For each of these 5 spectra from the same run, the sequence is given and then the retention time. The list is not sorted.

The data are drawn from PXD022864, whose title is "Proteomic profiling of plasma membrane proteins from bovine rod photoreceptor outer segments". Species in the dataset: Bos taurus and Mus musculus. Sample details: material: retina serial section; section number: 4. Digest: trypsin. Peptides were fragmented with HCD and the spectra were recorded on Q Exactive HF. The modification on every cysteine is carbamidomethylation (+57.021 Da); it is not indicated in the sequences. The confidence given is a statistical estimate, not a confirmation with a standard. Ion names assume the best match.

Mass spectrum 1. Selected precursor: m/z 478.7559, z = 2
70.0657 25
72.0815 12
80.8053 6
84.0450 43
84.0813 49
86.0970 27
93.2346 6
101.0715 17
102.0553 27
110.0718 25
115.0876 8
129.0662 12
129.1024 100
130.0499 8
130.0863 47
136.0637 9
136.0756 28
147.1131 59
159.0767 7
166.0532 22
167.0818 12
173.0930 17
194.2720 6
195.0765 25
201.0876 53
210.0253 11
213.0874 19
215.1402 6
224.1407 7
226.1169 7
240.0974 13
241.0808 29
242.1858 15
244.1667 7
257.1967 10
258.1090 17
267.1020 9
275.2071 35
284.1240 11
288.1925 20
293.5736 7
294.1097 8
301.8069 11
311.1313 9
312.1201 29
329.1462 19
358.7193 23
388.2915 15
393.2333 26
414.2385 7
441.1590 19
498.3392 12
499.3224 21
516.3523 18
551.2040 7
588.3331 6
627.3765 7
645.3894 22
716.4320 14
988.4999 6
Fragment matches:
147.1131 y1
275.2071 y2
388.2915 y3
516.3523 y4
645.3894 y5
716.4320 y6
358.7193 y6++
241.0808 b2
312.1201 b3
441.1590 b4
129.1024 y1-H2O
130.0863 y1-NH3
257.1967 y2-H2O
498.3392 y4-H2O
499.3224 y4-NH3
627.3765 y5-H2O
414.2385 y7-H2O++
294.1097 b3-H2O
551.2040 b5-H2O
84.0450 a1
213.0874 a2
284.1240 a3
329.1462 internal AEQ
84.0813 Imm-K-NH3
86.0970 Imm-L/I
101.0715 Imm-Q
102.0553 Imm-E
First choice: (-17.03)-QEAEQLKK
Est. probability: 0.99
Other contenders: n/a
RT (min): 23.9

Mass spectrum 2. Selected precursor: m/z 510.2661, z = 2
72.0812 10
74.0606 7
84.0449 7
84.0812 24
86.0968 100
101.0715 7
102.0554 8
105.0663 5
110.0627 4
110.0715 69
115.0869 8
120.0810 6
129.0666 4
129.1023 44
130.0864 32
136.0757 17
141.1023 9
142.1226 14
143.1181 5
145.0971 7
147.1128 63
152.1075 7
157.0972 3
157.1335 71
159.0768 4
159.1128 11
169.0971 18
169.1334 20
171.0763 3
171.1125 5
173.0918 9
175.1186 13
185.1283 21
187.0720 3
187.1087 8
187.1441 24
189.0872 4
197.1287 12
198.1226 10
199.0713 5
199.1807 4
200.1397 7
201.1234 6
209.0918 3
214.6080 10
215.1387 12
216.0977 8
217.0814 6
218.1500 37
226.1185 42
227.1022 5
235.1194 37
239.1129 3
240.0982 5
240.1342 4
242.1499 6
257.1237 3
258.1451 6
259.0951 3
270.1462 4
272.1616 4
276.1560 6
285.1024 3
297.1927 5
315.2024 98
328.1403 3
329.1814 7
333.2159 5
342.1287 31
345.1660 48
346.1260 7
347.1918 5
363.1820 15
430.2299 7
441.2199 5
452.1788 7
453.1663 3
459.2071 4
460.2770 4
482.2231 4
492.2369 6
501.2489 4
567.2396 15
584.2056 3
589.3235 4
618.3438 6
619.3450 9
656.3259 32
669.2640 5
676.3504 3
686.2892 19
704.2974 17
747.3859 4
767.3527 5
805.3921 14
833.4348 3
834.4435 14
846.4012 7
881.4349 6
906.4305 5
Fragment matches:
147.1128 y1
218.1500 y2
347.1918 y3
460.2770 y4
589.3235 y5
805.3921 y7
215.1387 b2
129.1023 y1-H2O
130.0864 y1-NH3
200.1397 y2-H2O
201.1234 y2-NH3
329.1814 y3-H2O
197.1287 b2-H2O
187.1441 a2
346.1260 internal SEE
459.2071 internal SEEI
74.0606 Imm-T
84.0449 Imm-E-H2O
84.0812 Imm-K-NH3
86.0968 Imm-L/I
102.0554 Imm-E
First choice: LTSEEIEAK
Est. probability: 0.99
Other contenders: n/a
Probably co-isolated: AISQGVESVK, charge 2, m/z 509.28; its peaks: b2 185.1283, b3 272.1616, y3 333.2159, y6 618.3438, y8 833.4348
RT (min): 31.5

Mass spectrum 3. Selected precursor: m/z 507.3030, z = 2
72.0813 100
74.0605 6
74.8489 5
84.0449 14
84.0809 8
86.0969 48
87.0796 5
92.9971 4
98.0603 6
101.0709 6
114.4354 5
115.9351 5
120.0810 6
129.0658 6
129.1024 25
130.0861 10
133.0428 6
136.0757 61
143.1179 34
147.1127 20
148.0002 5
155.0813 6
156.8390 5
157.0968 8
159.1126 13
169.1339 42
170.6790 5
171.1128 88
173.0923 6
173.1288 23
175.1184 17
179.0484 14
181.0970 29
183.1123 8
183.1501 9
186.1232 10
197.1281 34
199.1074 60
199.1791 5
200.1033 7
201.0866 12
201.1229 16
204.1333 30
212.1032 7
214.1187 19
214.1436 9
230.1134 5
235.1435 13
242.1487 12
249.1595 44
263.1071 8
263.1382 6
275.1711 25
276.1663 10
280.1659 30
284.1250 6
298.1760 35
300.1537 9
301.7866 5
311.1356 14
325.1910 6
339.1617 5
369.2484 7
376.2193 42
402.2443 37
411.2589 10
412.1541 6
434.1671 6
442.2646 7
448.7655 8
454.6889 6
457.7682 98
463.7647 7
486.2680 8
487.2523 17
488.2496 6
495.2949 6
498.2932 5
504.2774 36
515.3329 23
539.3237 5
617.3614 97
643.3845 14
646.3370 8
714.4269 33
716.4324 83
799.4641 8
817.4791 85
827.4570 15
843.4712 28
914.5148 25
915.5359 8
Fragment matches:
147.1127 y1
204.1333 y2
275.1711 y3
376.2193 y4
504.2774 y5
617.3614 y6
716.4324 y7
817.4791 y8
457.7682 y9++
197.1281 b2
298.1760 b3
129.1024 y1-H2O
130.0861 y1-NH3
186.1232 y2-H2O
486.2680 y5-H2O
487.2523 y5-NH3
799.4641 y8-H2O
448.7655 y9-H2O++
280.1659 b3-H2O
169.1339 a2
498.2932 p-H2O++
129.0658 internal AG
155.0813 internal TA-H2O
173.0923 internal TA
173.1288 internal TV-CO
181.0970 internal PT-H2O
183.1123 internal TV-H2O
199.1074 internal PT
201.1229 internal TV
212.1032 internal QT-H2O
230.1134 internal QT
242.1487 internal LQ
411.2589 internal PTVL
442.2646 internal TVLQ
72.0813 Imm-V
74.0605 Imm-T
84.0449 Imm-Q-NH3
84.0809 Imm-K-NH3
86.0969 Imm-L/I
101.0709 Imm-Q
First choice: VPTVLQTAGK
Est. probability: 0.99
Other contenders: n/a
Probably co-isolated: VAEAQLGGLR, charge 2, m/z 507.29; its peaks: b2 171.1128, y1 175.1184, b3 300.1537, y4 402.2443, y5 515.3329, y6 643.3845, y7 714.4269, y8 843.4712
RT (min): 44.2

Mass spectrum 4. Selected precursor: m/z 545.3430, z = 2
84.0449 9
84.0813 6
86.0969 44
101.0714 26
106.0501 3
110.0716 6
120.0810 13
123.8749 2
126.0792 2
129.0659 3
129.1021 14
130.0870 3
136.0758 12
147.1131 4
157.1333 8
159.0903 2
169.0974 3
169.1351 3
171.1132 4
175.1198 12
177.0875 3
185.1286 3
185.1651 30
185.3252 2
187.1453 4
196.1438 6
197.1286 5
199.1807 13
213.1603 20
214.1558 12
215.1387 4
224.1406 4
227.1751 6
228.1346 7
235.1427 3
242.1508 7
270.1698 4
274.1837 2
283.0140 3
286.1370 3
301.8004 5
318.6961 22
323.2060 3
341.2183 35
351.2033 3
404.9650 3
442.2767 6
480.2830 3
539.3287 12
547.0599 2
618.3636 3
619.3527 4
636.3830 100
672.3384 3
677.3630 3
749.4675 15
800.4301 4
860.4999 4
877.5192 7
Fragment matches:
175.1198 y1
274.1837 y2
442.2767 y4
539.3287 y5
270.1698 y5++
636.3830 y6
318.6961 y6++
749.4675 y7
877.5192 y8
213.1603 b2
341.2183 b3
619.3527 y6-NH3
860.4999 y8-NH3
480.2830 y9-NH3++
323.2060 b3-H2O
185.1651 a2
169.0974 internal PA
171.1132 internal AV
214.1558 internal QL-CO
228.1346 internal VQ
242.1508 internal QL
84.0449 Imm-Q-NH3
86.0969 Imm-L/I
101.0714 Imm-Q
First choice: LVQLPPPAVR
Est. probability: 0.99
Other contenders: n/a
RT (min): 59.2

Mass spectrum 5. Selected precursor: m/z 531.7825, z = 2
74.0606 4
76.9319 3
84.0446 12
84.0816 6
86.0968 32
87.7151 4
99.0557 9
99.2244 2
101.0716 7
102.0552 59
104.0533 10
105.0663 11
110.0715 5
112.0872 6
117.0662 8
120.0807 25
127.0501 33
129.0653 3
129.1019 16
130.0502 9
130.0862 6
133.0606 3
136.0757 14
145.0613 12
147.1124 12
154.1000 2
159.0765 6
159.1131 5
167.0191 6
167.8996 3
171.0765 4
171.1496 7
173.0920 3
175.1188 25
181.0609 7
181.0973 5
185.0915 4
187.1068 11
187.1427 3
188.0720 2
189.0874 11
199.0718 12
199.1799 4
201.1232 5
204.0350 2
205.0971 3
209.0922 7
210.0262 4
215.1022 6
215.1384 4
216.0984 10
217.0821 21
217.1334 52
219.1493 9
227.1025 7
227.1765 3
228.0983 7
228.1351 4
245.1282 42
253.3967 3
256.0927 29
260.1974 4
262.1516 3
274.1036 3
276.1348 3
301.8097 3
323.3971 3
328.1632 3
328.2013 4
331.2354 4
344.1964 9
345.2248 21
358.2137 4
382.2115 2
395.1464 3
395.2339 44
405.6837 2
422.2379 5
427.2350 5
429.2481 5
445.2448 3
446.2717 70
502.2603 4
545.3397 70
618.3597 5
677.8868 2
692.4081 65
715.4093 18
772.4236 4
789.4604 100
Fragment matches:
175.1188 y1
345.2248 y3
446.2717 y4
545.3397 y5
692.4081 y6
789.4604 y7
395.2339 y7++
145.0613 b2
274.1036 b3
328.2013 y3-NH3
429.2481 y4-NH3
127.0501 b2-H2O
256.0927 b3-H2O
117.0662 a2
159.0765 internal TG
189.0874 internal SE-CO
199.0718 internal SE-H2O
201.1232 internal VT
209.0922 internal EP-H2O
217.0821 internal SE
217.1334 internal PF-CO
227.1025 internal EP
245.1282 internal PF
344.1964 internal PFV
445.2448 internal PFVT
74.0606 Imm-T
84.0446 Imm-E-H2O
86.0968 Imm-L/I
102.0552 Imm-E
112.0872 Imm-R-NH3
120.0807 Imm-F
First choice: GSEPFVTGIR
Est. probability: 0.99
Other contenders: n/a
RT (min): 54.7